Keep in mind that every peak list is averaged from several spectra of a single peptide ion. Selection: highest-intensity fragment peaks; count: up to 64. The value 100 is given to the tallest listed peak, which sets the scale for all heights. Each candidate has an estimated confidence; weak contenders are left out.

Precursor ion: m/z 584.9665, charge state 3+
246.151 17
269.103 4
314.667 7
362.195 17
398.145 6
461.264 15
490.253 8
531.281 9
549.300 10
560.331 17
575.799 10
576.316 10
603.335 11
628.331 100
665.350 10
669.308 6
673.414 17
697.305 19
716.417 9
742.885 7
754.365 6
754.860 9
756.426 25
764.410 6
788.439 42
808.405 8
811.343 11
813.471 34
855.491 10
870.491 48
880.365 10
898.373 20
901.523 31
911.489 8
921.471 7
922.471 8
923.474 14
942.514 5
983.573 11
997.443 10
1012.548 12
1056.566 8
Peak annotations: 246.151 (y2 +AR) | 531.281 (y5 +AVD) | 628.331 (y6 +P) | 314.667 (y6(2+)) | 756.426 (y7 +K) | 855.491 (y8 +V) | 942.514 (y9 +S) | 1056.566 (y10 +N) | 742.885 (y13(2+) +EWI) | 808.405 (y14(2+) +M) | 269.103 (b2 +HM) | 398.145 (b3 +E) | 697.305 (b5 +WI) | 811.343 (b6 +N) | 898.373 (b7 +S) | 997.443 (b8 +V) | 754.365 (b13(2+)) | 576.316 (y11-H2O(2+)) | 880.365 (b7-H2O) | 669.308 (a5) | 754.860 (b13(2+) 13C)
Suggested sequence: HMEWINSVKPAVDAR - 99%
PTMs: none
Chemical formula: C77H121N23O22S
Calculated monoisotopic mass: 1751.8777 Da
Order not fixed by the main ion series: W4-I5, A11-D13, A14-R15

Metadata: Sample origin: Zea mays. For these spectra the fragmentation method was CID.